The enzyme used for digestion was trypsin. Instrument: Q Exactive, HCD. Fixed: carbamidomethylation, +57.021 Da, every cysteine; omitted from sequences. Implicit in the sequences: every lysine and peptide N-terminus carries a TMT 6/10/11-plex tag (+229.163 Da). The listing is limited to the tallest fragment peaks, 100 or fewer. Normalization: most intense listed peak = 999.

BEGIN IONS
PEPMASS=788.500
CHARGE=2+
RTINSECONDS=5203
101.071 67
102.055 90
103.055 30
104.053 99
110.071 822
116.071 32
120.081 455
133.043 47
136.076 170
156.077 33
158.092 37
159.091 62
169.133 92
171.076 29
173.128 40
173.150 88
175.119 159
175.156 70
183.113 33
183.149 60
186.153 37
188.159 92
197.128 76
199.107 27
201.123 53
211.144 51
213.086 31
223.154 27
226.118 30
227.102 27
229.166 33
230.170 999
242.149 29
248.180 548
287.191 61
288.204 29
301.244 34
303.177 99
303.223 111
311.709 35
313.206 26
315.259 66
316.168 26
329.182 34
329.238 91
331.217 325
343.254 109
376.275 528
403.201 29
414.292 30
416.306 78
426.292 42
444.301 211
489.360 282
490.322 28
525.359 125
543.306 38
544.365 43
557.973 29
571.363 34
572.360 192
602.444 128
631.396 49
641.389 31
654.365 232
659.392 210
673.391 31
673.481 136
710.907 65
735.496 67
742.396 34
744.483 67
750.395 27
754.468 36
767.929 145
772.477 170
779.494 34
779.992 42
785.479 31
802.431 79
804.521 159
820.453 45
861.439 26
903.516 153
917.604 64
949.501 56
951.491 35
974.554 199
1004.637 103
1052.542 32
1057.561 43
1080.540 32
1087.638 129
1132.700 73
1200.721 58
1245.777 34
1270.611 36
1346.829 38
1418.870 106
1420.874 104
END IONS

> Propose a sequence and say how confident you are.
TIQSIMAIIK
Estimated confidence: near certain, 99%

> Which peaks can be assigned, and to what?
m/z 376.275: y1
m/z 489.360: y2
m/z 602.444: y3
m/z 673.481: y4
m/z 804.521: y5
m/z 917.604: y6
m/z 1004.637: y7
m/z 1132.700: y8
m/z 1245.777: y9
m/z 331.217: b1
m/z 444.301: b2
m/z 572.360: b3
m/z 659.392: b4
m/z 772.477: b5
m/z 903.516: b6
m/z 974.554: b7
m/z 1087.638: b8
m/z 1200.721: b9
m/z 426.292: b2-H2O
m/z 754.468: b5-H2O
m/z 303.223: a1
m/z 416.306: a2
m/z 544.365: a3
m/z 631.396: a4
m/z 744.483: a5
m/z 779.494: prec-H2O^2+
m/z 779.992: prec-NH3^2+
m/z 316.168: int. IMA
m/z 329.182: int. IQS
m/z 403.201: int. SIMA
m/z 101.071: immonium Q
m/z 104.053: immonium M
m/z 230.170: tag ion